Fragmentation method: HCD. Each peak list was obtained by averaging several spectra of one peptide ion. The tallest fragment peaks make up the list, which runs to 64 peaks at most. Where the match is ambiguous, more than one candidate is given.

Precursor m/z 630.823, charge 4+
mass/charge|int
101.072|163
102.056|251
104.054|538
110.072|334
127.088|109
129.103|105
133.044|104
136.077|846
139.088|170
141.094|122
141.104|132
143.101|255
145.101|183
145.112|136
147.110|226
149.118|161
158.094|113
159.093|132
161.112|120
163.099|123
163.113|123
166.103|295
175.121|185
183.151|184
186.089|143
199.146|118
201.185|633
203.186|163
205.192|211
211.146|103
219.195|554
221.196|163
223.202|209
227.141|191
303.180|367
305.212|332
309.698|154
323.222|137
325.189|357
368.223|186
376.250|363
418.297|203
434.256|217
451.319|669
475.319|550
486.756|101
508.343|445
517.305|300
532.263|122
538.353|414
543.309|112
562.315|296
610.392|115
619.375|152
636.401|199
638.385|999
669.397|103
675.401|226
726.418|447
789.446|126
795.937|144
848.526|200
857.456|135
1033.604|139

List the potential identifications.
[iTRAQ8plex]-EAGINNC[Carbamidomethyl]YLEGEMVQGK[iTRAQ8plex] [99%]

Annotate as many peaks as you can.
136.077 → imm Y
451.319 → y1
104.054 → imm M
508.343 → y2
305.212 → whole tag
562.315 → b3
102.056 → imm E
675.401 → b4
434.256 → b1
636.401 → y3
101.072 → imm Q
619.375 → y3-NH3
789.446 → b5
133.044 → imm C(cam)

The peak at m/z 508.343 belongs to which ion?
m/z 508.343 is labelled y2, which refers to the last 2 residues (GK), charge 1+.

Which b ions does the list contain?
b1, b3, b4 and b5.